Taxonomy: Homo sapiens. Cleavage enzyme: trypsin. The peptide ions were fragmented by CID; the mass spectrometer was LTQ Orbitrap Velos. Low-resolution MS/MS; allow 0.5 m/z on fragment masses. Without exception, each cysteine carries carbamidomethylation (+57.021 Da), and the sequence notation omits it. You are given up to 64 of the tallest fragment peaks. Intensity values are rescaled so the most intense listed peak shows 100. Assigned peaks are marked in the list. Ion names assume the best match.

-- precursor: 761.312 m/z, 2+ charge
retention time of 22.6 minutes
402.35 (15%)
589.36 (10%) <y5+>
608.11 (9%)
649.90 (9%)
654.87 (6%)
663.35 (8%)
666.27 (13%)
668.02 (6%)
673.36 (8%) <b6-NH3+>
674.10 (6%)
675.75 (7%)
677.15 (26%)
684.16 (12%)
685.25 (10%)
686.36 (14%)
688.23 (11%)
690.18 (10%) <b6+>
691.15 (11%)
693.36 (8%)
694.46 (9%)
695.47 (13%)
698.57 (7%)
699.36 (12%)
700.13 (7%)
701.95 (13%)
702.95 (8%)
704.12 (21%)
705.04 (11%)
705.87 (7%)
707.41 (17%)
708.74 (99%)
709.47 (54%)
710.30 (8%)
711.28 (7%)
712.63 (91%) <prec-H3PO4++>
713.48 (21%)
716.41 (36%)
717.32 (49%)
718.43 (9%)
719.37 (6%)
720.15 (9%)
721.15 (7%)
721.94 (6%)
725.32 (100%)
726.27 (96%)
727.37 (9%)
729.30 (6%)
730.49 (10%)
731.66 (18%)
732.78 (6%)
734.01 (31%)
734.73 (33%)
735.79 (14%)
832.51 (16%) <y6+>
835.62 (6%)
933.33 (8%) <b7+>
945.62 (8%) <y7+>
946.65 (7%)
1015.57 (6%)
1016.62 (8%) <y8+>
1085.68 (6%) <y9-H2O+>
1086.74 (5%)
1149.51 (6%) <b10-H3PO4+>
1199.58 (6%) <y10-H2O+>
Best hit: S[+79.9663]HNSALY[+79.9663]SQVQK - 0.55 or SHNS[+79.9663]ALY[+79.9663]SQVQK - 0.30
Organism: Homo sapiens | Observed mass: 1520.609 Da